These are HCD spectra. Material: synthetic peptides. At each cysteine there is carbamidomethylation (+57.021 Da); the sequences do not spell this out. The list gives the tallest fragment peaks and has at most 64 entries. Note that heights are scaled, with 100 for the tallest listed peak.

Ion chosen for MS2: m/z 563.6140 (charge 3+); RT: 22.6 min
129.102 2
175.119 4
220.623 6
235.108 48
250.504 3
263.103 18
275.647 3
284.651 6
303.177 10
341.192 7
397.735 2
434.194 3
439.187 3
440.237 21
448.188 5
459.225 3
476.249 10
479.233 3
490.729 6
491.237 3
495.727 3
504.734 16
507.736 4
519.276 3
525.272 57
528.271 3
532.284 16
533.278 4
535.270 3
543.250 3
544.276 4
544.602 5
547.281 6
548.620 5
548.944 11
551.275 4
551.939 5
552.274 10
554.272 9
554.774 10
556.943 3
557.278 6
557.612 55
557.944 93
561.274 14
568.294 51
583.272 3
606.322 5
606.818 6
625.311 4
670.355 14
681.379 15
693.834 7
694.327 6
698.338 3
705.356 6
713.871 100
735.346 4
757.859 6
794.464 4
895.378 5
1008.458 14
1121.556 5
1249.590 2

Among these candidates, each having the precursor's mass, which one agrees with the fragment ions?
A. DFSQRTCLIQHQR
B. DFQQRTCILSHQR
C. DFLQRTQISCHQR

Candidate A: DFSQRTCLIQHQR. The b and y ion matches total 26 for A, 10 for B and 10 for C.

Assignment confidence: almost certain, 99%
Matched peaks: 175.119 y1; 220.623 y3++; 235.108 a2; 263.103 b2; 284.651 y4++; 303.177 y2; 341.192 y5++; 397.735 y6++; 439.187 b7-H2O++; 440.237 y3; 448.188 b7++; 476.249 y11+++; 495.727 b8-H2O++; 504.734 b8++; 519.276 y8-H2O++; 525.272 y12+++; 528.271 y8++; 551.275 y4-NH3; 552.274 b9-H2O++; 557.612 prec-H2O+++; 557.944 prec-NH3+++; 561.274 b9++; 568.294 y4; 606.322 y9++; 606.818 y9++ M+1; 625.311 b10++; 670.355 y10++; 681.379 y5; 693.834 b11++; 705.356 y11-NH3++; 713.871 y11++; 735.346 b6; 757.859 b12++; 794.464 y6; 895.378 b7; 1008.458 b8; 1121.556 b9; 1249.590 b10